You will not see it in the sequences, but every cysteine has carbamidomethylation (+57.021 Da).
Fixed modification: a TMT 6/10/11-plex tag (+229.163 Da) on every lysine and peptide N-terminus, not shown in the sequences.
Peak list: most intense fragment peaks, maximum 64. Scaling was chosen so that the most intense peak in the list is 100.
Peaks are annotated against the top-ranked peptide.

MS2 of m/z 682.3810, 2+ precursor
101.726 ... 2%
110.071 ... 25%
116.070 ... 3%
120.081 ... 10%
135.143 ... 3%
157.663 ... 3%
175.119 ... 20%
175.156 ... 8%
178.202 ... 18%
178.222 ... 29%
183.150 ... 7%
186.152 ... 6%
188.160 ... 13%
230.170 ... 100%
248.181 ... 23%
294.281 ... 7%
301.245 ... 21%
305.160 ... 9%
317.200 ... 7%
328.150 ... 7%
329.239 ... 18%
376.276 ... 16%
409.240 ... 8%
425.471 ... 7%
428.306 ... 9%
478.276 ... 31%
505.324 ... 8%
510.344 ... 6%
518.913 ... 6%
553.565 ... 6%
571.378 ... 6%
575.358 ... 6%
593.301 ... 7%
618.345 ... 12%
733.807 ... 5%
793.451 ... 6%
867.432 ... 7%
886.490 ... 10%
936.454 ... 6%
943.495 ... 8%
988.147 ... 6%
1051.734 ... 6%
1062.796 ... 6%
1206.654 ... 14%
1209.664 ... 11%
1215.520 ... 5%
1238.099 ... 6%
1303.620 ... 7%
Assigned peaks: y1 at 175.12, y4 at 478.28, y5 at 593.30, y8 at 936.45, b1 at 329.24, b2 at 428.31, b6 at 886.49, b7 at 943.50, y2-17 at 305.16, a1 at 301.25, F immonium at 120.08, tag ion at 230.17
Potential peptides:
  VVTNQDGVFR - near certain
Precursor error: +1.2 ppm
Intensity explained: 44%
Backbone bonds with an ion: 6 of 9
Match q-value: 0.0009
Protein's organism: Mus musculus
Measured neutral mass: 1362.747 Da

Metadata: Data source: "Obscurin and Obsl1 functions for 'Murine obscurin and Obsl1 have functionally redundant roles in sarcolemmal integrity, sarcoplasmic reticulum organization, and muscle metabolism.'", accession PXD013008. In terms of species, the sample is from Mus musculus. Sample conditions: run type: fraction series; material: soleus muscle. Peptides were generated by digestion with trypsin. The mass spectrometer used was LTQ Orbitrap Elite, with HCD as the fragmentation method.